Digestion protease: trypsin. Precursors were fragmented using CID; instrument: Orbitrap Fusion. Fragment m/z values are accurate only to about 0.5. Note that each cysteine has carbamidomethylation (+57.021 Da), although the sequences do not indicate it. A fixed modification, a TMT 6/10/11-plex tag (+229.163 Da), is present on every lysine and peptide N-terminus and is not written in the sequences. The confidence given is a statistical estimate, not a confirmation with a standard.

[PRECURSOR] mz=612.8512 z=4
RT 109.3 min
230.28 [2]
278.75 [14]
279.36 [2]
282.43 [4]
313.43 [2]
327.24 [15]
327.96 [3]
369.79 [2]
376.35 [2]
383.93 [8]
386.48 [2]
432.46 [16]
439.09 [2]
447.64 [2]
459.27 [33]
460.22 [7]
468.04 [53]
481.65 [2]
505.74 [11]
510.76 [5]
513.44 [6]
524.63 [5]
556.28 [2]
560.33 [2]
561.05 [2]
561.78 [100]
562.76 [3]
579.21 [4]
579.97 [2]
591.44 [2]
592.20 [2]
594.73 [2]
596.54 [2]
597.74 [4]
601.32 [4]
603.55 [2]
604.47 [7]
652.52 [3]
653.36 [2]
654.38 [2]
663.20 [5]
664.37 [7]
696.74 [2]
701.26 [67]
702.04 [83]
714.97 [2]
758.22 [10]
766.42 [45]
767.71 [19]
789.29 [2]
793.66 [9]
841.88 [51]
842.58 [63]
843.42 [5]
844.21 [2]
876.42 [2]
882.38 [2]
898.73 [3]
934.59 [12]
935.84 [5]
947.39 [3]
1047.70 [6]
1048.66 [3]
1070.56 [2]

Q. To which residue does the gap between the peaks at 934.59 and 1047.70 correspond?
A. A difference of 113.11 is observed; it matches leucine or isoleucine (L/I), residue mass 113.08.

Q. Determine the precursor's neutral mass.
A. 2447.376 Da, which is the difference m/z − 1.00728 multiplied by 4.

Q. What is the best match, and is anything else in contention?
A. TQPPLPAIPFHFRPDEK (confidence 99%)

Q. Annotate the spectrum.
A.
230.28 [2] none
278.75 [14] b3++
279.36 [2] none
282.43 [4] none
313.43 [2] none
327.24 [15] b4++
327.96 [3] none
369.79 [2] none
376.35 [2] y1
383.93 [8] b5++
386.48 [2] none
432.46 [16] b6++
439.09 [2] none
447.64 [2] none
459.27 [33] b2
460.22 [7] b2 iso1
468.04 [53] y9+++ or b7++
481.65 [2] none
505.74 [11] y10+++
510.76 [5] none
513.44 [6] none
524.63 [5] none
556.28 [2] none
560.33 [2] none
561.05 [2] none
561.78 [100] y12+++
562.76 [3] none
579.21 [4] none
579.97 [2] none
591.44 [2] none
592.20 [2] none
594.73 [2] none
596.54 [2] none
597.74 [4] none
601.32 [4] none
603.55 [2] none
604.47 [7] none
652.52 [3] none
653.36 [2] none
654.38 [2] none
663.20 [5] none
664.37 [7] none
696.74 [2] none
701.26 [67] y9++
702.04 [83] none
714.97 [2] none
758.22 [10] y10++
766.42 [45] b5
767.71 [19] none
789.29 [2] none
793.66 [9] y11++
841.88 [51] y12++
842.58 [63] none
843.42 [5] none
844.21 [2] none
876.42 [2] none
882.38 [2] none
898.73 [3] y13++
934.59 [12] b7
935.84 [5] none
947.39 [3] none
1047.70 [6] b8
1048.66 [3] b8 iso1
1070.56 [2] none

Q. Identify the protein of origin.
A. EXPERA domain-containing protein (PAPYR_5629, A0ABQ8UPM5), residues 52 to 68.

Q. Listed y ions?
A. y1, y9, y10, y11, y12 and y13.

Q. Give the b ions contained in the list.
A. b2, b3, b4, b5, b6, b7 and b8.